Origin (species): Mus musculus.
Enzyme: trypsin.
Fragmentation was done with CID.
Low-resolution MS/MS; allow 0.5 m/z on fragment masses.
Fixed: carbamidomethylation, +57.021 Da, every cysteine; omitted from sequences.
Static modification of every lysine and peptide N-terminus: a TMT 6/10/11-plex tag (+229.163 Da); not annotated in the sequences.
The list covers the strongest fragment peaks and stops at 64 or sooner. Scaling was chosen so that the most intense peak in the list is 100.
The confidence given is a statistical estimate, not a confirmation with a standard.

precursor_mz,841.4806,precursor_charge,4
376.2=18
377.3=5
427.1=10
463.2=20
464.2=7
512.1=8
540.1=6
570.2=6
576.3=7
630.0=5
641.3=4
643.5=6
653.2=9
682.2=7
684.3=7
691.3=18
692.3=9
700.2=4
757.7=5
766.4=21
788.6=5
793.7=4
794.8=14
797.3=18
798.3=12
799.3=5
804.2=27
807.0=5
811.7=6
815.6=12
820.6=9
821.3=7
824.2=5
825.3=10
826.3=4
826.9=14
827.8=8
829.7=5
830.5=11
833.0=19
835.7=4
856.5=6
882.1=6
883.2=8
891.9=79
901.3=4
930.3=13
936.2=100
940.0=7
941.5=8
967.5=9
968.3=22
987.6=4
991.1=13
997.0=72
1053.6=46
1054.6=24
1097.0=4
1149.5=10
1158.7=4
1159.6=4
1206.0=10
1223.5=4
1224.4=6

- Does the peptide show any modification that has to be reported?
  No modification to report.

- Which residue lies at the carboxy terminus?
  K = lysine.

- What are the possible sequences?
  QNIVLPPDDKGELDLPLENLDLSK (0.99)

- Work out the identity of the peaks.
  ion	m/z
y1	376.2
y2	463.2
y3	576.3
y4	691.3
y5	804.2
b4	684.3
b5	797.3
b14++	997.0
b15++	1053.6
b17++	1158.7
y6-NH3	901.3
b13-H2O++	930.3
b17-H2O++	1149.5
y1 M+1	377.3
y2 M+1	464.2
y4 M+1	692.3

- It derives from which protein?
  OTU domain-containing protein 4 (Otud4, B2RRE7), residues 873 to 896.

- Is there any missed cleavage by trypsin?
  Yes: after K10 (1 in all).

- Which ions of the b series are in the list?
  b4, b5, b14, b15 and b17.

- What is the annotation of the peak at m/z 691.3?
  The peak at m/z 691.3 is the ion y4, which here means the last 4 residues (DLSK), charge 1+.